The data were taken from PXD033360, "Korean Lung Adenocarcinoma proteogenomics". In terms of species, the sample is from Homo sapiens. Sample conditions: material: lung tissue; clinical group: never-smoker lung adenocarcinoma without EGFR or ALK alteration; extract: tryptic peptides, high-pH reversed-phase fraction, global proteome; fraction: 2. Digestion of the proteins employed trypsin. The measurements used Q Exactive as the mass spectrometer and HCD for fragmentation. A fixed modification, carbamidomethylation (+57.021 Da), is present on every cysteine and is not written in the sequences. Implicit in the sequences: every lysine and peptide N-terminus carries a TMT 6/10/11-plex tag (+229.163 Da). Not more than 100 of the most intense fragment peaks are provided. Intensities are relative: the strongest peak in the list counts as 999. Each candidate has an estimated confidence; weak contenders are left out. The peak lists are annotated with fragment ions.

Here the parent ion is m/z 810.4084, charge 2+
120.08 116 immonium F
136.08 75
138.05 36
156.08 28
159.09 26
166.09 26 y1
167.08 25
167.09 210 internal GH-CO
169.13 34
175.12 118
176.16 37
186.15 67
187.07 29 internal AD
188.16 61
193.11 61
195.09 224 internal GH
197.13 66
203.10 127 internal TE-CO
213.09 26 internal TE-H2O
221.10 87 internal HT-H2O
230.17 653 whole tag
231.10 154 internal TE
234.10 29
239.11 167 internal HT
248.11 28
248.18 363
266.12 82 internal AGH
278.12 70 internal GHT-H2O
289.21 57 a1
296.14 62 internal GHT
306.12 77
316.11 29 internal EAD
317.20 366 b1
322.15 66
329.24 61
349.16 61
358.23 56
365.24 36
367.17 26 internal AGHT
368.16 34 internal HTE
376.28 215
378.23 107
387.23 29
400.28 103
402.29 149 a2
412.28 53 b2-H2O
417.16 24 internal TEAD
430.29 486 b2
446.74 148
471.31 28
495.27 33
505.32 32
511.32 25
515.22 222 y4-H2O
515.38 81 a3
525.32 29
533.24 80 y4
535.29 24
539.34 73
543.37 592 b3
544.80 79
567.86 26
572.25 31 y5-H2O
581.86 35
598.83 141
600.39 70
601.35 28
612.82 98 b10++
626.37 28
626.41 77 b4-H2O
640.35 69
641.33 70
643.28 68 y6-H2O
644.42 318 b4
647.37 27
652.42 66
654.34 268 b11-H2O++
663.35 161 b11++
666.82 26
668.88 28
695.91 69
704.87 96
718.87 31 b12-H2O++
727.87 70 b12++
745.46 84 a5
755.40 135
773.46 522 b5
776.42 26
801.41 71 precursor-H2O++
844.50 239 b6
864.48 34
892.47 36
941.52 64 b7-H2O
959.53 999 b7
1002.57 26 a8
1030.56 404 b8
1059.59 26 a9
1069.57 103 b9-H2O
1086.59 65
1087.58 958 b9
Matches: {"SLLTEADAGHTEF": 0.99}
Calculated mass: 1618.8042 Da
Cleavages seen: 12 of 12
Protein match: Myoferlin (MYOF, Q9NZM1)
Location: 918-930
Organism: Homo sapiens
Peptide ends: one end was not made by the enzyme
Order taken from the database: none